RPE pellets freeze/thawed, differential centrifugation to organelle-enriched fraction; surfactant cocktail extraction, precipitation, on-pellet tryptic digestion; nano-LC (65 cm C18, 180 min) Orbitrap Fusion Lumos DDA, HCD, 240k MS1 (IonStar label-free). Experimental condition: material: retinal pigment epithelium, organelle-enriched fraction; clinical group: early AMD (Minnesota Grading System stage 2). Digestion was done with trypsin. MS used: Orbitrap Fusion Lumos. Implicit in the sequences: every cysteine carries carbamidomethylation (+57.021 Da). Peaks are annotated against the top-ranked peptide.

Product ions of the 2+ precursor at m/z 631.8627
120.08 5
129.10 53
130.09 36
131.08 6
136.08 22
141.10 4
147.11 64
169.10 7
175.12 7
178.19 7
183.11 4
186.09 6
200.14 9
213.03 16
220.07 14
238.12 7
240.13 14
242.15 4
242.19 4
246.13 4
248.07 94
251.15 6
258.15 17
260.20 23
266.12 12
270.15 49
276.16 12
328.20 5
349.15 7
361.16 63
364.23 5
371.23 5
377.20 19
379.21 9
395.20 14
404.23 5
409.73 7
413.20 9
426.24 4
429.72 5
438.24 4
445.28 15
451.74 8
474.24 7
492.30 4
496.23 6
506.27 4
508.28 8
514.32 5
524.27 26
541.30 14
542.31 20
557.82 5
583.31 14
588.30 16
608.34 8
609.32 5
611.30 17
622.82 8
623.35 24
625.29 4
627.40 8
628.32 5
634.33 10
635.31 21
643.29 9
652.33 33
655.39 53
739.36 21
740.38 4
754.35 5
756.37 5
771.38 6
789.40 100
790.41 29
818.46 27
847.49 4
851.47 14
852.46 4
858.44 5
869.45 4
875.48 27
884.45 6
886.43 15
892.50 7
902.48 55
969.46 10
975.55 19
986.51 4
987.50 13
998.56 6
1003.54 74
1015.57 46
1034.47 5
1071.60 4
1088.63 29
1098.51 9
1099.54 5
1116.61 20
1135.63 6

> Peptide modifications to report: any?
No, nothing to report.

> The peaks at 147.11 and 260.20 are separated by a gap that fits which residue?
Measured gap 113.09 versus residue mass 113.08: a match to leucine or isoleucine (L/I).

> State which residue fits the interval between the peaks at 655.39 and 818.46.
The two peaks differ by 163.07; this matches tyrosine (Y), residue mass 163.06.

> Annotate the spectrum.
147.11 -> y1 +K, 260.20 -> y2 +L, 445.28 -> y4 +GQ, 608.34 -> y5 +Y, 542.31 -> b5, 655.39 -> b6 +L, 328.20 -> b6++, 818.46 -> b7 +Y, 409.73 -> b7++, 875.48 -> b8 +G, 438.24 -> b8++, 1003.54 -> b9 +Q, 1116.61 -> b10 +L, 129.10 -> y1-H2O, 130.09 -> y1-NH3, 242.19 -> y2-H2O, 371.23 -> y3-NH3, 1088.63 -> y10-H2O, 858.44 -> b8-NH3, 429.72 -> b8-NH3++, 986.51 -> b9-NH3, 627.40 -> a6, 847.49 -> a8, 975.55 -> a9, 623.35 -> prec-NH3++, 349.15 -> internal-YGQ, 136.08 -> immonium Y

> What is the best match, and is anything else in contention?
RASNLLYGQLK [99%]
Likely interfering peptide: SCLLHQFTEK, charge 2, m/z 631.81; its peaks: 248.07 -> b2, 276.16 -> y2, 361.16 -> b3, 377.20 -> y3, 474.24 -> b4, 524.27 -> y4, 611.30 -> b5, 652.33 -> y5, 739.36 -> b6, 789.40 -> y6, 886.43 -> b7, 902.48 -> y7, 1015.57 -> y8